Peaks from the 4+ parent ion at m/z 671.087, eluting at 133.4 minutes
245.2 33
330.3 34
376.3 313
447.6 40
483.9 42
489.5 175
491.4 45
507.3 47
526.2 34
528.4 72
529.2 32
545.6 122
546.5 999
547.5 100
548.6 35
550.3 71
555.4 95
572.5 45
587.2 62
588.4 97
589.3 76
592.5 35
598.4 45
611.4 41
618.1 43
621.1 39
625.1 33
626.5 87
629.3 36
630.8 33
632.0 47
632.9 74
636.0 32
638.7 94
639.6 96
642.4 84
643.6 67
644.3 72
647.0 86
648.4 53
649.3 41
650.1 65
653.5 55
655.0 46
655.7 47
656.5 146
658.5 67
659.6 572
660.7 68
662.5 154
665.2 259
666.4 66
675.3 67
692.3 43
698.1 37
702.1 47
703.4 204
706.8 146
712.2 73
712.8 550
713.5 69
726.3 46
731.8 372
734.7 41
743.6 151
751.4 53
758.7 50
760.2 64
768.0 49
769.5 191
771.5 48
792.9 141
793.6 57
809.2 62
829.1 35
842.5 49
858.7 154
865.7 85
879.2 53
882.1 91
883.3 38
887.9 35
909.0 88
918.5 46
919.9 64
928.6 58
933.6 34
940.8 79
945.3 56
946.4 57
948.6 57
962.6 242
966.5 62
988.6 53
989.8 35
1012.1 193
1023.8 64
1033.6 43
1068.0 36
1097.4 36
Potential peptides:
#1 [TMT6plex]-LTGSYNTMVGNNEGSMVLGLK[TMT6plex] and a calcium ion in place of two protons (+37.947 Da), position not fixed by the fragments 90%
Protein match: Sorting and assembly machinery component 50 homolog (Samm50, Q8BGH2)
Residues: 128-148
Taxon: Mus musculus
Peak labels: 376.3 y1; 489.5 y2; 546.5 y3; 547.5 y3 isotope; 588.4 b4; 659.6 y4; 660.7 y4 isotope; 743.6 y12++; 751.4 b5; 758.7 y5; 792.9 y13++; 858.7 y14++; 865.7 b6; 909.0 y15++; 962.6 b16++; 1012.1 b17++; 1033.6 y8

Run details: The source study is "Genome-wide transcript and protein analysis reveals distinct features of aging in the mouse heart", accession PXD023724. The material is from Mus musculus. Recorded for this sample: strain: Diversity Outbred; material: heart; mixed in run: 10 mice of ages 6, 12 and 18 months, both sexes. The peptides result from digestion with trypsin. Peptides were fragmented with CID and the spectra were recorded on Orbitrap Fusion. Expect fragment mass errors of up to 0.5 m/z.